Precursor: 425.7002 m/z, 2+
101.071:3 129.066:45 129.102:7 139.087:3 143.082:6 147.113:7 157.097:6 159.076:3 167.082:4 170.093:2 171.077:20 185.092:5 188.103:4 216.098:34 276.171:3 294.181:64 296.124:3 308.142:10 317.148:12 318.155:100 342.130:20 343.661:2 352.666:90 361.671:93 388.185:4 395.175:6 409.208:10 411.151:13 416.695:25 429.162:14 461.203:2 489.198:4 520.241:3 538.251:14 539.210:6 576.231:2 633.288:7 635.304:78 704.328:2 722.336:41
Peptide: GASPEDFK
Confidence in the match: secure
Elemental formula: C37H55N9O14; Calculated monoisotopic mass: 849.3868 Da; Precursor mass error: -1.2 ppm; Bond coverage: 6 of 7; Order not shown by the fragments: G1-A2
Peak assignments: 318.155 = y5++; 361.671 = y6++; 352.666 = y6-H2O++; 635.304 = y5+; 294.181 = y2+; 129.066 = b2+; 722.336 = y6+; 216.098 = b3+; 416.695 = p-H2O++; 342.130 = int(PED); 538.251 = y4+; 429.162 = int(SPED); 409.208 = y3+; 147.113 = y1+; 129.102 = y1-H2O+; 539.210 = b6-H2O+; 157.097 = int(SP-CO); 185.092 = int(SP); 188.103 = a3+; 167.082 = int(SP-H2O); 388.185 = y7-H2O++; 489.198 = int(PEDF); 276.171 = y2-H2O+; 101.071 = a2+; 159.076 = int(AS); 520.241 = y4-H2O+; 704.328 = y6-H2O+

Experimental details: Conditions of this sample: run type: standard. Fragmentation | HCD. Source: synthetic peptides.